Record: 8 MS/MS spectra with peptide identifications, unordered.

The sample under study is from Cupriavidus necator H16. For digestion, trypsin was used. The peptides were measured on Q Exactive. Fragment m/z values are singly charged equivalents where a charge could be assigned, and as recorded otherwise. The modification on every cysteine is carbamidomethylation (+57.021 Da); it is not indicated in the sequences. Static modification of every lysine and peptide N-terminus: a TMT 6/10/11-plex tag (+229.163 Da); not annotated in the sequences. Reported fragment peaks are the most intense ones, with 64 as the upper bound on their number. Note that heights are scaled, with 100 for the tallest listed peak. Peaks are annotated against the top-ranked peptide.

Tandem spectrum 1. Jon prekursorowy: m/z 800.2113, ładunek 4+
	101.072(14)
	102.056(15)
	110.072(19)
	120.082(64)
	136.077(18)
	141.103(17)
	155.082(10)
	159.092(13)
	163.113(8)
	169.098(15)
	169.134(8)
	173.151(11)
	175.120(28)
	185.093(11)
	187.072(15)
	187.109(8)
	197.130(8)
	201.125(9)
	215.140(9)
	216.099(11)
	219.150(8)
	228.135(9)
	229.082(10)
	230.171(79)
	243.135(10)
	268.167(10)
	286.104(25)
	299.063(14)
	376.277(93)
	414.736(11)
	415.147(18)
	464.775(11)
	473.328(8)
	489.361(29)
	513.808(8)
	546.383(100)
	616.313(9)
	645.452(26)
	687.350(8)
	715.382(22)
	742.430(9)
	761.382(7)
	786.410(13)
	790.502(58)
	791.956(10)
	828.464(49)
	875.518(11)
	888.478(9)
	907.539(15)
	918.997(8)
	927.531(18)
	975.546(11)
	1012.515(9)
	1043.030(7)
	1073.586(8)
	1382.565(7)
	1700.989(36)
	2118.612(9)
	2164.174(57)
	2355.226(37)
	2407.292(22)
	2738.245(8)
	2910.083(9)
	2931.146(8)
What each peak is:
101.072	imm(Q)
102.056	imm(E)
120.082	imm(F)
230.171	tag ion
376.277	y1
489.361	y2
546.383	y3
616.313	b4
645.452	y4
715.382	b5
828.464	b6
927.531	b7
1073.586	b18-H2O++
2164.174	b18
Match: AEEGVLVVQVEERPAISQLEFVGIK
Match confidence: 90%
Explained intensity: 47%
Protein's organism: Cupriavidus necator
Observed mass: 3196.816 Da

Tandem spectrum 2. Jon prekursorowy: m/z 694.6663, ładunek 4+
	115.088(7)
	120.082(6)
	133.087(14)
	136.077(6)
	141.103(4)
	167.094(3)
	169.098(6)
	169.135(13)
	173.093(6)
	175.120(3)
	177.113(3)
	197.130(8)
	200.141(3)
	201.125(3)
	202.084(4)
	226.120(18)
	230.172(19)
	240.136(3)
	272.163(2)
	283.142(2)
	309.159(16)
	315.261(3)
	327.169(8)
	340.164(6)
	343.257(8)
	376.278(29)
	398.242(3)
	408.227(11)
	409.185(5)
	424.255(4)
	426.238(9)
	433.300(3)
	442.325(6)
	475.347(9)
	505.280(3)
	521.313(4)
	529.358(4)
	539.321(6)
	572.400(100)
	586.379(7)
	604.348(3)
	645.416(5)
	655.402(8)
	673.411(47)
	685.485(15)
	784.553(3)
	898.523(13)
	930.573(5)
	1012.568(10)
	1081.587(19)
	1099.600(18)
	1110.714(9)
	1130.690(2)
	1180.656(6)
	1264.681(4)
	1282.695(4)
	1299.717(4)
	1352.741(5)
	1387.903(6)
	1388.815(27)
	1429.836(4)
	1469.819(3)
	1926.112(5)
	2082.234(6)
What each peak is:
141.103	int. PA-CO
169.098	int. PA
169.135	int. VP-CO
173.093	int. TA
197.130	int. VP
201.125	int. VT
202.084	int. NS
226.120	int. PQ
230.172	tag ion
272.163	int. VTA
315.261	a1
327.169	int. PAGT
340.164	int. PQN
343.257	b1
376.278	y1
426.238	int. PAGTV
442.325	b2
475.347	y2
529.358	b3
539.321	int. PAGTVI
572.400	y3
586.379	b4
645.416	a5
655.402	b5-H2O
673.411	b5
685.485	y4
784.553	y5
898.523	b7
930.573	y17-H2O++
1012.568	b8
1081.587	b9-H2O
1099.600	b9
1110.714	y9
1180.656	b10-H2O
1282.695	b11-NH3
1299.717	b11
1352.741	b12-H2O
1387.903	y12-H2O
1469.819	b13
Match: IVSGSPQNSVTAVPVPAGTVIPVK
Match confidence: 99%
Explained intensity: 75%
Protein's organism: Cupriavidus necator
Observed mass: 2774.636 Da

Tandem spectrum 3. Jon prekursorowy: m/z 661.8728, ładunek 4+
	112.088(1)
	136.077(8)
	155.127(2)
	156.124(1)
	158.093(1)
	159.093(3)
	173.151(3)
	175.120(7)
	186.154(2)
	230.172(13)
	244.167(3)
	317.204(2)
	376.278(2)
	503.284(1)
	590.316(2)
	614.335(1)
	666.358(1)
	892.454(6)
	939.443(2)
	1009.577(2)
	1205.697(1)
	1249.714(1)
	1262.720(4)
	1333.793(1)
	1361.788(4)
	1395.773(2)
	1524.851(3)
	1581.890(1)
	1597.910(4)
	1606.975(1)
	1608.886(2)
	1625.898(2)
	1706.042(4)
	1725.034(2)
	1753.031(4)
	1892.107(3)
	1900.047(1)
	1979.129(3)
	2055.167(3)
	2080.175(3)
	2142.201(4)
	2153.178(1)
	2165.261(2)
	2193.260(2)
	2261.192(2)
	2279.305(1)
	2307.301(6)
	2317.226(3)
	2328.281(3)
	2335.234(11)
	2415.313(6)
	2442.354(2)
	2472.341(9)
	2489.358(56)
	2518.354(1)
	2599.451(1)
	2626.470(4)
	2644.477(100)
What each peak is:
112.088	imm(R-NH3)
136.077	imm(Y)
158.093	y1-NH3
159.093	imm(W)
175.120	y1
230.172	tag ion
317.204	b1
503.284	b2
590.316	b3
666.358	y5
892.454	y7
939.443	b6
1249.714	y8
1395.773	b8
1606.975	y9
1706.042	y10
1725.034	a9
1753.031	b9
1892.107	y12
1979.129	b11
2055.167	y13
2080.175	b12
2142.201	y14
2165.261	a13
2193.260	b13
2279.305	a14
2307.301	b14
2328.281	y15
2644.477	precursor
Match: SWSYGEVKKPETINYR
Match confidence: 99%
Explained intensity: 59%
Protein's organism: Cupriavidus necator
Observed mass: 2643.462 Da

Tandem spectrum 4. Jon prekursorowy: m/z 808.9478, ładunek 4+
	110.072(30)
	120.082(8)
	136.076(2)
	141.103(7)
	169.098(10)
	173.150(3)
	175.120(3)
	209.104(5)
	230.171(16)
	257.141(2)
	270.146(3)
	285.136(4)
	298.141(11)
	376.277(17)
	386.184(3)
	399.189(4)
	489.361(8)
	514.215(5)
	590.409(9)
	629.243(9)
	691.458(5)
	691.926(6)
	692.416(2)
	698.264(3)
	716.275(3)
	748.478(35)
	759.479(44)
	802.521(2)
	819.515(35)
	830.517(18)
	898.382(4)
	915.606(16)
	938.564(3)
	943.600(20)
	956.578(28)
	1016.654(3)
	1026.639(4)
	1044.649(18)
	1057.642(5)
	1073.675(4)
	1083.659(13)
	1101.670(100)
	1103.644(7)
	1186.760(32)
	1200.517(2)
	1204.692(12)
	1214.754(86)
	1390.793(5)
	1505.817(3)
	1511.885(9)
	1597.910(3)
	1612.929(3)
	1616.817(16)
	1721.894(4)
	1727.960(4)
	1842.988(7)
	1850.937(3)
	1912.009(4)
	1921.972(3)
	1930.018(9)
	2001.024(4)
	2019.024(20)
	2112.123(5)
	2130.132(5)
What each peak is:
110.072	imm(H)
120.082	imm(F)
141.103	int. PA-CO
169.098	int. PA
209.104	int. HA
230.171	tag ion
257.141	int. FH-CO
285.136	int. FH
298.141	int. PAE
376.277	y1
386.184	int. TFH
399.189	int. PAET
489.361	y2
514.215	int. PAETD
590.409	y3
629.243	int. PAETDD
691.458	y4
691.926	b10++
748.478	y5
759.479	b3
802.521	a4
819.515	y6
830.517	b4
915.606	a5
938.564	y7-H2O
943.600	b5
956.578	y7
1016.654	a6
1026.639	b6-H2O
1044.649	b6
1073.675	a7
1083.659	b7-H2O
1101.670	b7
1103.644	y8
1186.760	a8
1204.692	y9
1214.754	b8
1390.793	y11
1505.817	y12
1511.885	b11
1612.929	b12
1721.894	y14
1727.960	b13
1842.988	b14
1850.937	y15
1912.009	b15-H2O
1921.972	y16
1930.018	b15
2001.024	y17-H2O
2019.024	y17
2112.123	b17-H2O
2130.132	b17
Match: KGDAITGIPAETDDSVTFHAGTTLK
Match confidence: 99%
Explained intensity: 94%
Protein's organism: Cupriavidus necator
Observed mass: 3231.762 Da

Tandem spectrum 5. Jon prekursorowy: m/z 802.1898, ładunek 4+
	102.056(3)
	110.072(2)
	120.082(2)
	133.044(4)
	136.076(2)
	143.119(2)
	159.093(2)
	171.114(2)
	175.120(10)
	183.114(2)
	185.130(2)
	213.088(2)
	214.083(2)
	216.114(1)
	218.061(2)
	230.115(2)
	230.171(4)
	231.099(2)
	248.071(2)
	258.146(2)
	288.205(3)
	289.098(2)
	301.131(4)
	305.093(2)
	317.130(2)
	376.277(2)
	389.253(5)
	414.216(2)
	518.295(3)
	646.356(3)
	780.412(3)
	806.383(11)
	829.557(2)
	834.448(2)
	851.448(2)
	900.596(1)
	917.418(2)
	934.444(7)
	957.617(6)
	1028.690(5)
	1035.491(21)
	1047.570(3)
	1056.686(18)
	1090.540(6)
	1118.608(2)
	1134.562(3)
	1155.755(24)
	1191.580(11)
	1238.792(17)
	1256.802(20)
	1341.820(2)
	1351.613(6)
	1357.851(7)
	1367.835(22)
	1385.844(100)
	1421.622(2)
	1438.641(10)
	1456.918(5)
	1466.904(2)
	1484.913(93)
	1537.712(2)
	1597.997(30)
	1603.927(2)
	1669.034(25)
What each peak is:
102.056	imm(E)
133.044	imm(C(cam))
143.119	int. AV-CO
171.114	int. AV
175.120	y1
185.130	int. IA
213.088	int. TE-H2O
218.061	int. CG
230.115	int. TQ
230.171	tag ion
231.099	int. TE
248.071	int. SC
258.146	int. AVS
288.205	y2
289.098	int. QC
305.093	int. SCG
317.130	int. CGV
389.253	y3
518.295	y4
646.356	y5
806.383	y6
829.557	b3
900.596	b4
917.418	y7-NH3
934.444	y7
957.617	b5
1028.690	a6
1035.491	y8
1056.686	b6
1134.562	y9
1155.755	b7
1191.580	y10
1238.792	b8-H2O
1256.802	b8
1351.613	y11
1357.851	a9
1367.835	b9-H2O
1385.844	b9
1421.622	y12-NH3
1438.641	y12
1456.918	a10
1466.904	b10-H2O
1484.913	b10
1537.712	y13
1597.997	b11
1669.034	b12
Match: LKEAGVVTEVIAVSCGVTQCQETLR
Match confidence: 99%
Explained intensity: 92%
Protein's organism: Cupriavidus necator
Observed mass: 3204.730 Da

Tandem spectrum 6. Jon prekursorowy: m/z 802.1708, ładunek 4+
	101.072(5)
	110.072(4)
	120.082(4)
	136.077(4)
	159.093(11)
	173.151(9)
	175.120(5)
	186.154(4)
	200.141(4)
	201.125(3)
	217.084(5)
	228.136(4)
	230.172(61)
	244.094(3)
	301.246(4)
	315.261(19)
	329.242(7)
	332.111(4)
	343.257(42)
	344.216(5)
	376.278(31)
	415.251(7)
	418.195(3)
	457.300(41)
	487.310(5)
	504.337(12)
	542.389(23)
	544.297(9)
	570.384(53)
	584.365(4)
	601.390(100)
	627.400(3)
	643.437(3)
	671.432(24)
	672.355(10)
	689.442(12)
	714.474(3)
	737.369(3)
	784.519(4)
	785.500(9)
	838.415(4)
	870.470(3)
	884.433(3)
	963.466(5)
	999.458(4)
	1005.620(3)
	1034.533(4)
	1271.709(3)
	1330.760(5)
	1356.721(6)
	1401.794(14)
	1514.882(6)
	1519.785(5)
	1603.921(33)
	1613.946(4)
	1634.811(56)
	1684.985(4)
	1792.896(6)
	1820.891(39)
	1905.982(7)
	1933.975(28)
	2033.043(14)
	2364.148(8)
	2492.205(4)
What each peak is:
101.072	imm(Q)
136.077	imm(Y)
159.093	imm(W)
201.125	int. VT
217.084	int. TD
230.172	tag ion
244.094	int. DQ
332.111	int. TDD
344.216	b1
376.278	y1
415.251	b2
487.310	y2-NH3
504.337	y2
544.297	b3
584.365	y3-NH3
601.390	y3
672.355	b4
714.474	y4
884.433	b6
963.466	int. PDDKYD
999.458	b7
1356.721	b8
1519.785	b9
1634.811	b10
1792.896	a11
1820.891	b11
1905.982	a12
1933.975	b12
2033.043	b13
2364.148	b16
2492.205	b17
Match: NAEQPDDKYDWIVTDDQLPQK
Match confidence: 99%
Explained intensity: 56%
Protein's organism: Cupriavidus necator
Observed mass: 3204.654 Da

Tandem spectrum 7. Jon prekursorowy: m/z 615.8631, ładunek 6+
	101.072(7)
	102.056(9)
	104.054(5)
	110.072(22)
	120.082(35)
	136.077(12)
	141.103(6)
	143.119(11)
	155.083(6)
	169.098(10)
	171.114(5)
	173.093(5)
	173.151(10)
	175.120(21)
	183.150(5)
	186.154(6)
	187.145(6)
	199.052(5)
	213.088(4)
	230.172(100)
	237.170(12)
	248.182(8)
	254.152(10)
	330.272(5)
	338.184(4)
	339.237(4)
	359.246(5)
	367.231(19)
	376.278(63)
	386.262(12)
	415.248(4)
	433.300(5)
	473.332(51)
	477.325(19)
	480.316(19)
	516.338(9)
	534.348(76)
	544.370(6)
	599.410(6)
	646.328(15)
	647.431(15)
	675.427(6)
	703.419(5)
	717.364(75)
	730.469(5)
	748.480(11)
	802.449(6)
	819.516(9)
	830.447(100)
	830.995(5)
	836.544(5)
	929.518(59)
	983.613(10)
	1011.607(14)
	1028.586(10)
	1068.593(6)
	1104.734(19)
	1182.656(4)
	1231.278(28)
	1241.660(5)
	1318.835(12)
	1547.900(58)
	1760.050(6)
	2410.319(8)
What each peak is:
102.056	imm(E)
110.072	imm(H)
120.082	imm(F)
230.172	tag ion
237.170	y2++
339.237	a1
367.231	b1
376.278	y1
473.332	y2
480.316	b2
599.410	int. GALK
830.995	b11++
1104.734	b6
1318.835	b8
1547.900	b10
1760.050	b12
Match: HLPGIKVDNDLVSDNEGALKFPAVPK
Match confidence: 90%
Explained intensity: 39%
Protein's organism: Cupriavidus necator
Observed mass: 3689.135 Da

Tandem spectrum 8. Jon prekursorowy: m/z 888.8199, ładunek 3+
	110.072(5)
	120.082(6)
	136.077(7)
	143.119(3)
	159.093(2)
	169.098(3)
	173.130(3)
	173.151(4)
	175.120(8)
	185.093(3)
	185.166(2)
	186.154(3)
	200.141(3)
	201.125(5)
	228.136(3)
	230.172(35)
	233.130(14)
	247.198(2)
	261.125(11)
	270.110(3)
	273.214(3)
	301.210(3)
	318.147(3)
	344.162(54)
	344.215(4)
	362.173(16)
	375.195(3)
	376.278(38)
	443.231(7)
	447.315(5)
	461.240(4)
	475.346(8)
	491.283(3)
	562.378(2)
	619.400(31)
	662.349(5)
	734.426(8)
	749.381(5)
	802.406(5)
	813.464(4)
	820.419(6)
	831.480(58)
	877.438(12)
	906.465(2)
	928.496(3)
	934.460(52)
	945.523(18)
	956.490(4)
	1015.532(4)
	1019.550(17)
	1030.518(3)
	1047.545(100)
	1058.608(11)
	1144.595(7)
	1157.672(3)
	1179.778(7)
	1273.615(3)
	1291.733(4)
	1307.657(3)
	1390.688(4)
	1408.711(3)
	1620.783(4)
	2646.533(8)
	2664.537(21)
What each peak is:
120.082	imm(F)
136.077	imm(Y)
173.130	int. TV-CO
200.141	int. IN-CO
201.125	int. TV
228.136	int. IN
230.172	tag ion
233.130	int. PY-CO
261.125	int. PY
270.110	int. PDG
344.162	int. PYT-H2O
344.215	b1
362.173	int. PYT
376.278	y1
461.240	int. PYTV
475.346	y2
491.283	b2
562.378	y3
619.400	y4
662.349	b4
734.426	y5
749.381	b5
802.406	b6-H2O
813.464	y6-H2O
820.419	b6
831.480	y6
877.438	b7
906.465	a8
928.496	y7-NH3
934.460	b8
945.523	y7
1019.550	a9
1030.518	b9-NH3
1047.545	b9
1058.608	y8
1144.595	b10
1157.672	y9
1307.657	b11
1390.688	b12-H2O
1408.711	b12
Match: NFGNSAGGLPYTVVINPDGSVK
Match confidence: 99%
Explained intensity: 83%
Observed mass: 2663.438 Da